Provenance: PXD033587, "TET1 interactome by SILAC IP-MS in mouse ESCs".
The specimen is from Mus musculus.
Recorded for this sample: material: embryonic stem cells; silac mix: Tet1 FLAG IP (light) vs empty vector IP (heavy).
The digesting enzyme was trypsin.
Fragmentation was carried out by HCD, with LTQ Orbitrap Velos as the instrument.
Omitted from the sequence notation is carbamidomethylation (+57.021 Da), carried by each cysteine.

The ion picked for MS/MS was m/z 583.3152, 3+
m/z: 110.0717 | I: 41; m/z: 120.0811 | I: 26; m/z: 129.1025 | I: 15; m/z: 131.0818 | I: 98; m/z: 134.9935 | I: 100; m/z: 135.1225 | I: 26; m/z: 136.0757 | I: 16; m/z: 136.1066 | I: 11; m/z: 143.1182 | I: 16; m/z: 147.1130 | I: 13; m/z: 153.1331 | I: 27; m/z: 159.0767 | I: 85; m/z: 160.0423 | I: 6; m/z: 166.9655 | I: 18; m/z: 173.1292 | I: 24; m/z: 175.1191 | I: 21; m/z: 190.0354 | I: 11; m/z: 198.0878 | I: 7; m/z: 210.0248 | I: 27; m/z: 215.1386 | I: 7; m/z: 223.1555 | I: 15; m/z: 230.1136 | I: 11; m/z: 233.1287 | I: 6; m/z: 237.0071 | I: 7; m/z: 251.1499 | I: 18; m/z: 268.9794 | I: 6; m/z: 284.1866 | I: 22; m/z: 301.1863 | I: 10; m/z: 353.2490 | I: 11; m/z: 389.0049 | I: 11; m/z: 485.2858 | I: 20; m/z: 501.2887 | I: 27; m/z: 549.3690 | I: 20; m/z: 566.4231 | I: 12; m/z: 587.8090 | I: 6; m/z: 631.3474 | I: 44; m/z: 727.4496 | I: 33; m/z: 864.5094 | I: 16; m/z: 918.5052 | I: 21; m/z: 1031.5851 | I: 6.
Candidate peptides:
1) SAASGIPYHSEVPVSLK[Label:13C(6)] [very strong, 99%]
Calculated monoisotopic mass: 1746.9248 Da
Precursor error: -0.6 ppm
Cleavages seen: 8 of 16
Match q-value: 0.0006
Source protein: Spectrin beta chain, non-erythrocytic 1 (Sptbn1, Q62261)
Residues: 2241-2257
Protein's organism: Mus musculus
Measured neutral mass: 1746.924 Da
Stretches of unproven order: S1-A2, S4-I6, P7-Y8, S10-V12, P13-V14, S15-L16
Peak identities: a2 = 131.0818; b2 = 159.0767; y11^2+ = 631.3474; immonium H = 110.0717; y9^2+ = 501.2887; y1 = 153.1331; y1-H2O = 135.1225; y5 = 549.3690; y8 = 864.5094; immonium Y = 136.0757; y3 = 353.2490; b3 = 230.1136; y1-NH3 = 136.1066